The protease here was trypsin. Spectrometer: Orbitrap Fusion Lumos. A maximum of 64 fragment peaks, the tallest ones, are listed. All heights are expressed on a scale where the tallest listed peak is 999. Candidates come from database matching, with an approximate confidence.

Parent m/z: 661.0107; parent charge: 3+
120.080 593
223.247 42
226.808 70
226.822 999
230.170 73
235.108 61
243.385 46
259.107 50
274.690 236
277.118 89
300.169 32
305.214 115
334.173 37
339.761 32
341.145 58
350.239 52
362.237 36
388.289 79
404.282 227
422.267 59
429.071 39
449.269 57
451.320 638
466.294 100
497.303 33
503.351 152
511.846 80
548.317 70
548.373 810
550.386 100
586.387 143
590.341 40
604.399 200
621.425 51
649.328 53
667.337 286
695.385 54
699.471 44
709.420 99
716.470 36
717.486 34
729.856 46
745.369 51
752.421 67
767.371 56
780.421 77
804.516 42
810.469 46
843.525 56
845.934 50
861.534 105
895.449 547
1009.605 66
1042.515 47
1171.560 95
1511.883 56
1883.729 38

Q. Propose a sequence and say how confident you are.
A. [TMTpro]-GSW[Dioxidation]LDFEFDPK[TMTpro] (confidence 0.90)

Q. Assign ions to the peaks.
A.
ion	m/z
y(2)	548.373
y(1)	451.320
immonium F	120.080
b(5)	895.449
b(3)	667.337
y(2)^2	274.690
whole tag	305.214
b(7)	1171.560
int(FE)	277.118
b(4)	780.421
a(4)	752.421
b(2)	449.269
b(3)-18	649.328
int(FE-18)	259.107
b(6)	1042.515
y(4)	810.469
b(1)	362.237

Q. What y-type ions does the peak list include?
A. y1, y2 and y4.

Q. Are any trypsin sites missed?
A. Zero missed sites.

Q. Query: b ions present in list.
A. b1, b2, b3, b4, b5, b6 and b7.